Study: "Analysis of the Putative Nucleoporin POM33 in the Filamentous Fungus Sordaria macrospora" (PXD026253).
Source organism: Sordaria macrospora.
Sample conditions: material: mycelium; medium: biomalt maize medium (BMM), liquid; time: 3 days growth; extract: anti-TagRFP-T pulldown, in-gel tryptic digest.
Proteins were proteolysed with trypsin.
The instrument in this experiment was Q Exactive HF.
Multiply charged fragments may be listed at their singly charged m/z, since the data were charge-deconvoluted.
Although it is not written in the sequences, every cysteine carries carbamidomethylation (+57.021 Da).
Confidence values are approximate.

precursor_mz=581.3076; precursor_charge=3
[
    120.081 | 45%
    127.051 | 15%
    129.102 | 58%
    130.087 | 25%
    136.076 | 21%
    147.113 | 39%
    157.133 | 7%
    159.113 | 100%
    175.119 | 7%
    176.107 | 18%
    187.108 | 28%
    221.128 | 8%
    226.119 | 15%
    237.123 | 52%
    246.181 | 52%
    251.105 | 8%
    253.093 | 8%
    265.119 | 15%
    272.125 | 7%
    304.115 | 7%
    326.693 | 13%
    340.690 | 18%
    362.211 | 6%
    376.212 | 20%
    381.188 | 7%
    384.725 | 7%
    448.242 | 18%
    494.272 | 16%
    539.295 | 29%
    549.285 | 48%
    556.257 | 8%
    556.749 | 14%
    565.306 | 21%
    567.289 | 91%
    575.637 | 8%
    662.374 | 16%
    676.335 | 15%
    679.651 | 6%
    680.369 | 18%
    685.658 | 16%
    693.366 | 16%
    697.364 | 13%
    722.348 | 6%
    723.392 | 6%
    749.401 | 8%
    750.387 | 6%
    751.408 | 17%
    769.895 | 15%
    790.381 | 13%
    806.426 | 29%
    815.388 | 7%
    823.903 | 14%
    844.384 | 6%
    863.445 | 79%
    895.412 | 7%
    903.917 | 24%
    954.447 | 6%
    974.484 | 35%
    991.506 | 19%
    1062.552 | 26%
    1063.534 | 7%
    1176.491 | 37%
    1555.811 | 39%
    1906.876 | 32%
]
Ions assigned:
mz,ion
147.113,y(1)
246.181,y(2)
448.242,y(4)
549.285,y(5)
662.374,y(6)
749.401,y(7)
806.426,y(8)
863.445,y(9)
991.506,y(10)
1062.552,y(11)
1555.811,y(15)
187.108,b(2)
567.289,b(5)
680.369,b(6)
340.690,b(6)^2
751.408,b(7)
376.212,b(7)^2
129.102,y(1)-H2O
130.087,y(1)-NH3
974.484,y(10)-NH3
769.895,y(15)-NH3^2
1063.534,b(11)-NH3
159.113,a(2)
539.295,a(5)
575.637,parent-NH3^3
253.093,int(DH)
304.115,int(TSD)
381.188,int(KDH)
494.272,int(KDHI)
Assignment: SVKDHIAQGGSLTSDVK
Probability: 99%
Formula: C73H124N22O27 | Theoretical neutral mass: 1740.9006 Da | Explained intensity: 63% | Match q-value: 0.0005 | Protein: Transport protein USO1 (SMACR_09359, A0A8S8ZFR5) | Residues: 516-532 | Measured neutral mass: 1740.901 Da | Stretches of unproven order: S1-V2, K3-H5, S14-D15